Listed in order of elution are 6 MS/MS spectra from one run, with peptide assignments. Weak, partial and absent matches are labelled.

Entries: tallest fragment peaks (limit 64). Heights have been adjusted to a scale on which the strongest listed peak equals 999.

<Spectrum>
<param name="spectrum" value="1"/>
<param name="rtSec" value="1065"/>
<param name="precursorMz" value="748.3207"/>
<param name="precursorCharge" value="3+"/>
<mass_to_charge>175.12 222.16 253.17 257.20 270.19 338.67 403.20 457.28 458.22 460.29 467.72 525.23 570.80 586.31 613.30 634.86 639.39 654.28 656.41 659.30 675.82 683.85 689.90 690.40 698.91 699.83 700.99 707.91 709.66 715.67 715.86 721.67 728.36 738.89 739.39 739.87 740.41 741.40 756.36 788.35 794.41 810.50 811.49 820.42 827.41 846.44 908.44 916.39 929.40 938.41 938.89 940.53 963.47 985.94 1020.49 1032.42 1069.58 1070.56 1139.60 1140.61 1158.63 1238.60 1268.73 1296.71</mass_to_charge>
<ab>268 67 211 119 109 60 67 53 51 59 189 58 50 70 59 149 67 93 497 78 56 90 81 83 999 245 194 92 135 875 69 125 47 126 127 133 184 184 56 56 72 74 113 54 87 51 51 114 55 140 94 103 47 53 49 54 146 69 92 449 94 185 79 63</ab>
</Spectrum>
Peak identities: y1 +R (175.12) | y5²⁺ (338.67) | y6²⁺ +E (403.20) | y7²⁺ +E (467.72) | y8²⁺ +D (525.23) | y10²⁺ +EE (654.28) | b2 +LR (270.19) | y5-NH3 (659.30) | y6-NH3 (788.35) | y8-NH3 (1032.42) | y16-H3PO4²⁺ (938.41) | b2-NH3 (253.17) | b17-H3PO4²⁺ (985.94) | prec-H3PO4³⁺ (715.67)
Candidate sequences:
  LRPS[Phospho]TSVDEEDEESERER: 0.45
  LRPSTS[Phospho]VDEEDEESERER: 0.25
  LRPST[Phospho]SVDEEDEESERER: 0.20
These differ only in where the modification sits.
Species: Mus musculus

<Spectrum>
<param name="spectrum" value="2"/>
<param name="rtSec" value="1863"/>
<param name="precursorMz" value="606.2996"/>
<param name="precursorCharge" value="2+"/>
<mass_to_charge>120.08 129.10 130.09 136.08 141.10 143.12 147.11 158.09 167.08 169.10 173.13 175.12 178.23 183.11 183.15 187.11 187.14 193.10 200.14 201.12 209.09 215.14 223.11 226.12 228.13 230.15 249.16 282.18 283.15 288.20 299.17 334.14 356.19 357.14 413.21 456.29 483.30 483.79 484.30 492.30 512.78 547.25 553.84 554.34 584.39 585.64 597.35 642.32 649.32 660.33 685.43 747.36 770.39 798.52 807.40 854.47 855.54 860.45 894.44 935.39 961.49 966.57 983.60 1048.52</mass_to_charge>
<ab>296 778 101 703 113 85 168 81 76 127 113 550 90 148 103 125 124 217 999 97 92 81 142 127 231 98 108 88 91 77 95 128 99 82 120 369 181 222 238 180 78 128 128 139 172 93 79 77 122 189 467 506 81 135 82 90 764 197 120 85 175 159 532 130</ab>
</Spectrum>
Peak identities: y1 +R (175.12) | y4 +QED (547.25) | y5 +L (660.33) | y6 +S (747.36) | y7 +I (860.45) | y8 +T (961.49) | y9 +S (1048.52) | y1-NH3 (158.09) | y5-H2O (642.32) | b3-H2O (334.14) | a2 (223.11) | immonium Y (136.08)
Candidate sequences:
  YSTISLQEDR: 0.99
Modified residues: none
Chemical formula: C51H82N14O20
Mass error: +1.4 ppm
Bonds covered: 7 of 9
Species: Mus musculus

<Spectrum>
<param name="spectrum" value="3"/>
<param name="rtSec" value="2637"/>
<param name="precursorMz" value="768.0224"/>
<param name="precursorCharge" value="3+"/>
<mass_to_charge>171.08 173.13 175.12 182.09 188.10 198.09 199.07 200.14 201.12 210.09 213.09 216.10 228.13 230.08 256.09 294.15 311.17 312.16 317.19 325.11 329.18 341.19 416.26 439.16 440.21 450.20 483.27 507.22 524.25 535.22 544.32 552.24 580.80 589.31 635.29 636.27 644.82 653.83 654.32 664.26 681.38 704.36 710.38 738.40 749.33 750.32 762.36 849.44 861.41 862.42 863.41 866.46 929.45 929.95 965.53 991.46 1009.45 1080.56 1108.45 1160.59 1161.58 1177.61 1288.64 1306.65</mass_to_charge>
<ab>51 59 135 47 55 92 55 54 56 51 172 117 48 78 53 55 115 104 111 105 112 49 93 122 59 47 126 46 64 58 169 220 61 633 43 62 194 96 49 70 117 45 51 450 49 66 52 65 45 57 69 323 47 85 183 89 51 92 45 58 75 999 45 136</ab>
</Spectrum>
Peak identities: y1 +R (175.12) | y3 +AA (317.19) | y4 +V (416.26) | y5 +Q (544.32) | y6 +H (681.38) | y6²⁺ (341.19) | y7 +G (738.40) | y8 +Q (866.46) | y9 +V (965.53) | y9²⁺ (483.27) | y10 +D (1080.56) | y11 +P (1177.61) | y11²⁺ (589.31) | y12 +E (1306.65) | y12²⁺ (653.83) | b2 +QS (216.10) | b3 +L (329.18) | y8-NH3 (849.44) | y11-NH3 (1160.59) | y11-NH3²⁺ (580.80) | y12-H2O (1288.64) | y12-H2O²⁺ (644.82) | b2-H2O (198.09) | b2-NH3 (199.07) | b3-H2O (311.17) | b3-NH3 (312.16) | a2 (188.10) | internal SL-CO (173.13) | internal NL-CO (200.14) | internal SL (201.12) | internal PD (213.09) | internal NL (228.13) | internal DN (230.08) | internal LSS[Phospho]A (439.16) | internal PDVQ (440.21) | y11-NH3 13C (1161.58)
Candidate sequences:
  QSLSS[Phospho]ADNLEPDVQGHQVAAR: 0.60
  QSLS[Phospho]SADNLEPDVQGHQVAAR: 0.40
These differ only in where the modification sits.
Species: Mus musculus

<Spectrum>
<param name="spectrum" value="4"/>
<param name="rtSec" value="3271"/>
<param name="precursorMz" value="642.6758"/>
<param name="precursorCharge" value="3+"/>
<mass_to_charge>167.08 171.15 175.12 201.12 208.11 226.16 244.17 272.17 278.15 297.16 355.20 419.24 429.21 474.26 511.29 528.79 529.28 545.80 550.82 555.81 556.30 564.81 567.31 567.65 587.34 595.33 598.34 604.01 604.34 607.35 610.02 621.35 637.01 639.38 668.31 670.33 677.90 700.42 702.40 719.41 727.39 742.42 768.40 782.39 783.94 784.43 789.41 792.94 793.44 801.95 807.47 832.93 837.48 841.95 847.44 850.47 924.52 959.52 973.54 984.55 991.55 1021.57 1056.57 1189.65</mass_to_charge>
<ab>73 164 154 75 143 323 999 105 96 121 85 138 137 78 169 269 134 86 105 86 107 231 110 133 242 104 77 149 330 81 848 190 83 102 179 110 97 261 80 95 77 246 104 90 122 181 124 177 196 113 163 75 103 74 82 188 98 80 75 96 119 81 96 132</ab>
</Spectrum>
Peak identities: y2 +PK (244.17) | y4 +TE (474.26) | y5 +L (587.34) | y6 +L (700.42) | y7 +H (837.48) | y7²⁺ (419.24) | y8 +S (924.52) | y9 +P (1021.57) | y9²⁺ (511.29) | b2 +KP (226.16) | b6 (639.38) | y3-H2O (355.20) | y10-H3PO4²⁺ (545.80) | y11-H3PO4 (1189.65) | y11-H3PO4²⁺ (595.33) | y13-H3PO4²⁺ (702.40) | y15-H3PO4²⁺ (801.95) | y16-H3PO4²⁺ (850.47) | b8-H3PO4 (807.47) | b10-H3PO4 (991.55) | b11-H3PO4²⁺ (564.81) | b12-H3PO4²⁺ (621.35) | b13-H3PO4²⁺ (677.90) | b14-H2O²⁺ (768.40) | b15-H3PO4²⁺ (792.94) | b15-H2O²⁺ (832.93) | prec-H3PO4³⁺ (610.02) | prec-NH3³⁺ (637.01) | internal PAQ (297.16) | b15-H3PO4²⁺ 13C (793.44)
Candidate sequences:
  KPAQTLVS[Phospho]PSHLLTEPK: 0.99
Modified residues: phosphorylation on S8
Chemical formula: C83H141N22O28P
Mass error: +1.7 ppm
Bonds covered: 9 of 16
Species: Mus musculus

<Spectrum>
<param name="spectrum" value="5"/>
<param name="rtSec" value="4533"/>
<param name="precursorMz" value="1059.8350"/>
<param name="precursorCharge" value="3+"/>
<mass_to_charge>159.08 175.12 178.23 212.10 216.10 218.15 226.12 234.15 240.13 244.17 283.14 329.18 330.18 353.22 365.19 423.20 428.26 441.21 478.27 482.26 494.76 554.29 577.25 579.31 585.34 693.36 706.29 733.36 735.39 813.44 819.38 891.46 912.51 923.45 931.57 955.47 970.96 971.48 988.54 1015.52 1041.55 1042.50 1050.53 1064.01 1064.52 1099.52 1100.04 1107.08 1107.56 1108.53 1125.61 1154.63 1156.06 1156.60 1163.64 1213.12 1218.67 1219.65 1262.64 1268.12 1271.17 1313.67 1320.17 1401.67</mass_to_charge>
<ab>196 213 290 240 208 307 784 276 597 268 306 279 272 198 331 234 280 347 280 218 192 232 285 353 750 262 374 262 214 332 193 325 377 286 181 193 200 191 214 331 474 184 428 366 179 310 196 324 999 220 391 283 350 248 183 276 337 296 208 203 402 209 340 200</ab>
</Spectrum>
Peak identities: y2 +SK (234.15) | y3 +M (365.19) | y4 +L (478.27) | y6 +SQ (693.36) | y8 +TE (923.45) | b2 +SA (159.08) | b3 +G (216.10) | b5 +PQ (441.21) | b18²⁺ (912.51) | y17-H3PO4²⁺ (970.96) | y19-H3PO4²⁺ (1064.01) | y21-H3PO4²⁺ (1156.06) | y24-H3PO4²⁺ (1320.17) | b5-H2O (423.20) | internal AGP (226.12) | internal GPQ (283.14) | internal SQL (329.18) | internal PQSQL (554.29)
Candidate sequences:
  SAGPQSQLLASVIAEKSRS[Phospho]PS[Phospho]TESQLMSK: 0.40
  SAGPQSQLLASVIAEKS[Phospho]RS[Phospho]PSTESQLMSK: 0.25
  SAGPQSQLLASVIAEKS[Phospho]RSPS[Phospho]TESQLMSK: 0.10
  SAGPQSQLLASVIAEKSRS[Phospho]PST[Phospho]ESQLMSK: 0.05
These differ only in where the modification sits.

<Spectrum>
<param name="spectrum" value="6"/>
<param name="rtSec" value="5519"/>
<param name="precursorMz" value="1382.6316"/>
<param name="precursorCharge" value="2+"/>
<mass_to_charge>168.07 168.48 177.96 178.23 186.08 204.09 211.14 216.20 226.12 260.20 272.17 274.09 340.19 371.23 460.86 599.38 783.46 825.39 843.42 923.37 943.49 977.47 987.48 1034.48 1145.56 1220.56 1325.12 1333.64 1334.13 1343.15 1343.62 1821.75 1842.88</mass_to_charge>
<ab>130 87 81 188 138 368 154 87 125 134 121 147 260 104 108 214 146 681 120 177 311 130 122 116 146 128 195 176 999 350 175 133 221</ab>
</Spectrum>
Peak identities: y2 +LK (260.20) | y5 +PLE (599.38) | y7 +PS (783.46) | y8 +C[Carbamidomethyl] (943.49) | y10 +SD (1145.56) | b7 (923.37) | b15 (1821.75) | y3-H2O (371.23) | y18-NH3²⁺ (1034.48) | b7-H3PO4 (825.39) | prec-H3PO4²⁺ (1333.64) | internal PLE (340.19)
Candidate sequences:
  [Acetyl]-MELS[Phospho]PRSPPEMLESDC[Carbamidomethyl]PSPLELK: 0.60
  [Acetyl]-MELSPRS[Phospho]PPEMLESDC[Carbamidomethyl]PSPLELK: 0.30
These differ only in where the modification sits.
Species: Mus musculus

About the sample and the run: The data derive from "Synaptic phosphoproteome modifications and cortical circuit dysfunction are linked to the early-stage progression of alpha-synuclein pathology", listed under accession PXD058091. Species: Mus musculus. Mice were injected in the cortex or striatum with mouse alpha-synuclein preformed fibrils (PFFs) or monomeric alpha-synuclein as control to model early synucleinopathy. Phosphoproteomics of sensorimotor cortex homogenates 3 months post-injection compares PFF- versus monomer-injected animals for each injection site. Sample conditions: strain: C57; material: sensorimotor cortex homogenate; treatment: alpha-synuclein preformed fibrils; time: 3 months post-injection; extract: phosphopeptide enrichment (PolyMAC). Proteins were cut into peptides with trypsin. For these measurements the instrument was Orbitrap Fusion Lumos and fragmentation was done by HCD.